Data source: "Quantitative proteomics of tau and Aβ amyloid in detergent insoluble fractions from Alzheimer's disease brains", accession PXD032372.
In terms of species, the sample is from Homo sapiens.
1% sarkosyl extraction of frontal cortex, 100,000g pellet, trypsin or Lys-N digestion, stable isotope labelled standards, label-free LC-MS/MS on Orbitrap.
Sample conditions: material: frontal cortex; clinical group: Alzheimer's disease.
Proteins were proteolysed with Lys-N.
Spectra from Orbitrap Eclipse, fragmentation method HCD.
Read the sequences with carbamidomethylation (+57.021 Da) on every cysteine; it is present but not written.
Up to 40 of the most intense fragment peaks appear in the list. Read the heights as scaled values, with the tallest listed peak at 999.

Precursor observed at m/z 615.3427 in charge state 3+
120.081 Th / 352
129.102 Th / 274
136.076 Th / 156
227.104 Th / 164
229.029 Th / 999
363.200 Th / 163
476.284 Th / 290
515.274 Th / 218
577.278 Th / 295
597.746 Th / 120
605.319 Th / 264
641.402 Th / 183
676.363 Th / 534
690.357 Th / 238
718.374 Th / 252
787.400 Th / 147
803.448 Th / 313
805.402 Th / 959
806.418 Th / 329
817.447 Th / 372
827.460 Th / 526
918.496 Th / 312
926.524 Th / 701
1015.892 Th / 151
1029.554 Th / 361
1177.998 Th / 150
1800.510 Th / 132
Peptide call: KSLQALGEVIEAELRST, probability 0.99
Mods: none | Formula: C79H138N22O28 | Calculated monoisotopic mass: 1843.0051 Da | Matched intensity: 49% | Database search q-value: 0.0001 | From protein: Phenylalanine--tRNA ligase alpha subunit (FARSA, Q9Y285) | Order taken from the database: K1-L6, G7-E8, R15-T17
Annotated peaks: 805.402 y7+; 926.524 b9+; 676.363 y6+; 827.460 b8+; 806.418 y15-NH3++; 918.496 y8+; 476.284 y4+; 605.319 y5+; 641.402 b6+; 363.200 y3+; 787.400 y7-H2O+
Probable co-eluting peptide: KALFEEVPELLTEAEK (3+, m/z 616.00): 718.374 b6+; 803.448 y7+; 817.447 b7+; 1029.554 y9+